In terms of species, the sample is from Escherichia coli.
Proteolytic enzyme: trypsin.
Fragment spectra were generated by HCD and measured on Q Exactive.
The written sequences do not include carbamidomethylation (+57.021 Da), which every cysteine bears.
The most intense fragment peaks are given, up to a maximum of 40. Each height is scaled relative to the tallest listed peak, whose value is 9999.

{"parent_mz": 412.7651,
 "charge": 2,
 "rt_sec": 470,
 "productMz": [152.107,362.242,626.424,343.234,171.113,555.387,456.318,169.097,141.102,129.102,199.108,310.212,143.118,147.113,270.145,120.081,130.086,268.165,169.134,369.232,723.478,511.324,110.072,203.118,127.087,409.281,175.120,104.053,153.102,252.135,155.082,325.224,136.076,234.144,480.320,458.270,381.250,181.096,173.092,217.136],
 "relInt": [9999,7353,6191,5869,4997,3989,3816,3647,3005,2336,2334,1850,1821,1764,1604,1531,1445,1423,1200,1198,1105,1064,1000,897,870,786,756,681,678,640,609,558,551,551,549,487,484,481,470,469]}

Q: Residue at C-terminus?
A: Lysine (K).

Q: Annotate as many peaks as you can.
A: 147.113 -> y1 +K, 343.234 -> y2 +K(cr), 456.318 -> y3 +I, 555.387 -> y4 +V, 626.424 -> y5 +A, 723.478 -> y6 +P, 362.242 -> y6++, 199.108 -> b2 +TP, 270.145 -> b3 +A, 129.102 -> y1-H2O, 130.086 -> y1-NH3, 325.224 -> y2-H2O, 181.096 -> b2-H2O, 252.135 -> b3-H2O, 171.113 -> a2, 141.102 -> internal-PA-CO, 169.097 -> internal-PA, 268.165 -> internal-PAV, 310.212 -> internal-IK(cr), 381.250 -> internal-PAVI, 409.281 -> internal-VIK(cr), 480.320 -> internal-AVIK(cr)

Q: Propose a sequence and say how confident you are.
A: TPAVIK(cr)K
Match confidence: very strong